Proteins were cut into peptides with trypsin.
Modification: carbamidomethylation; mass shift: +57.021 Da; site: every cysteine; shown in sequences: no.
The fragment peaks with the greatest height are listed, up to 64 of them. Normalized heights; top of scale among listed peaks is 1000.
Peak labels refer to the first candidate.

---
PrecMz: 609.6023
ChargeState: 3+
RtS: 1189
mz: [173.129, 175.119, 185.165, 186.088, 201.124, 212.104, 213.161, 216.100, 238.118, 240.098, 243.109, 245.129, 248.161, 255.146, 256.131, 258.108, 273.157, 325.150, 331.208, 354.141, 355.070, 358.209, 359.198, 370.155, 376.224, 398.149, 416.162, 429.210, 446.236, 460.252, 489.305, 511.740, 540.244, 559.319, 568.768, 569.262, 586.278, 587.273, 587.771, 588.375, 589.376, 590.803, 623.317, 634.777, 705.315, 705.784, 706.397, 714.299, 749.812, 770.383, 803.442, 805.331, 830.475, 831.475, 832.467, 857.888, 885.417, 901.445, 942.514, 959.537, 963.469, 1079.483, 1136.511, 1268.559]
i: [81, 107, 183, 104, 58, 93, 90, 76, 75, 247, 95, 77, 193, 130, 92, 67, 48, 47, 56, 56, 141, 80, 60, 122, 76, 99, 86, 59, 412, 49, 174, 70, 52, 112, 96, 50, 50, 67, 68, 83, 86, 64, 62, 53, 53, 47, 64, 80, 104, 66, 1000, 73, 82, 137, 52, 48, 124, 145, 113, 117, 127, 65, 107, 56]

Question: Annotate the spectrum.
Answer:
- y1, 175.119
- y3, 331.208
- y4, 460.252
- y5, 623.317
- y6, 770.383
- y7, 885.417
- y8²⁺, 511.740
- y9, 1079.483
- y9²⁺, 540.244
- y10, 1136.511
- y10²⁺, 568.768
- y12²⁺, 714.299
- y13²⁺, 749.812
- b2, 201.124
- b8, 805.331
- y12-NH3²⁺, 705.784
- a2, 173.129

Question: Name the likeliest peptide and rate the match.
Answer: LSQACMGGHDFYEGVR, 99%

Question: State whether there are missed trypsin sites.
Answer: No.